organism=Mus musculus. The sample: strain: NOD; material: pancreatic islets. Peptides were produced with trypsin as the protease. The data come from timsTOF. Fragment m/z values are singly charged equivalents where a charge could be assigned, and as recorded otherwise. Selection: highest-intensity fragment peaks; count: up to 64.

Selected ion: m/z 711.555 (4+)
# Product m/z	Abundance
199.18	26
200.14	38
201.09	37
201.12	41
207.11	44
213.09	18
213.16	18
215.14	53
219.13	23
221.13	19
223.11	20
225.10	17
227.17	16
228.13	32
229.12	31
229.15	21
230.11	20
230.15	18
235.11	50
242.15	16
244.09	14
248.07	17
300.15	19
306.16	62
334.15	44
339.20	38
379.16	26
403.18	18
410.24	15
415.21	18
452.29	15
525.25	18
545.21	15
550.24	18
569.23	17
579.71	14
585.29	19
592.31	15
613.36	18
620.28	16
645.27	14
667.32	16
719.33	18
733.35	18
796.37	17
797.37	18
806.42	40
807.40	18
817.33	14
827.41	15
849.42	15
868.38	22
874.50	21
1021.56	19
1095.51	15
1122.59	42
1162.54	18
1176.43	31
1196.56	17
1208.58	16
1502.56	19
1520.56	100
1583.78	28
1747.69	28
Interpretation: FWSFVEATQNIGSSDHHDTDHSYY [0.90]
Modifications: none
Formula: C127H167N33O43
Calculated mass: 2842.1896 Da
Bonds covered: 7 of 23
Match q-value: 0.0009
From protein: UDP-glucose:glycoprotein glucosyltransferase 1 (Uggt1, Q6P5E4)
Location: 76-99
Measured neutral mass: 2842.191 Da
Peptide ends: one end was not made by the enzyme
Stretches of unproven order: F1-W2, S3-V5, A7-Q9, G12-D20, H21-Y24
Fragment matches:
  300.15 internal VEA
  306.16 a2
  334.15 b2
  403.18 b3-H2O
  550.24 b4-H2O
  569.23 y4
  667.32 b5
  796.37 b6
  797.37 b6 isotope
  817.33 y14++
  1502.56 y13-H2O
  1520.56 y13
  1747.69 y15